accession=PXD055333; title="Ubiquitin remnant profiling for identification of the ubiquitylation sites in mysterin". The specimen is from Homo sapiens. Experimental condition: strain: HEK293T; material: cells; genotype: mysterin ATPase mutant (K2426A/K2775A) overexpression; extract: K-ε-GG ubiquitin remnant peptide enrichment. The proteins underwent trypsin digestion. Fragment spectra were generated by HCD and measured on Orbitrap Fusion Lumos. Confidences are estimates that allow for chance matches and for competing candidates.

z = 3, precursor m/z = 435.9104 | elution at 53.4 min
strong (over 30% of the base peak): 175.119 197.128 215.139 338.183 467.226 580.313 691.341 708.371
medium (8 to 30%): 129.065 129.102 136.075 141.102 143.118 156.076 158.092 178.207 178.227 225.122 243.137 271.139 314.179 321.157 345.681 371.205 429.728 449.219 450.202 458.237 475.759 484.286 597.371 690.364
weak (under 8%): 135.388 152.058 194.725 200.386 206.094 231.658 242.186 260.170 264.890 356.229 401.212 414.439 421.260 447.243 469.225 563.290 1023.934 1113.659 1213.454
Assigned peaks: 175.119 -> y1+, 338.183 -> y2+, 467.226 -> y3+, 580.313 -> y4+, 708.371 -> y5+, 475.759 -> y6++, 243.137 -> b2+, 158.092 -> y1-NH3+, 321.157 -> y2-NH3+, 449.219 -> y3-H2O+, 450.202 -> y3-NH3+, 563.290 -> y4-NH3+, 690.364 -> y5-H2O+, 691.341 -> y5-NH3+, 345.681 -> y5-H2O++, 225.122 -> b2-H2O+, 215.139 -> a2+, 356.229 -> internal-LK(+114.04), 371.205 -> internal-K(+114.04)Q, 484.286 -> internal-LK(+114.04)Q, 597.371 -> internal-ILK(+114.04)Q, 136.075 -> immonium Y
Likeliest peptide: EILK(+114.04)QIEYR, very high, 99%
Mass error: +0.4 ppm | Intensity explained: 64% | Cleavages seen: 7 of 8 | Protein: Deoxynucleoside triphosphate triphosphohydrolase SAMHD1 (SAMHD1, Q9Y3Z3) | Location: 443-451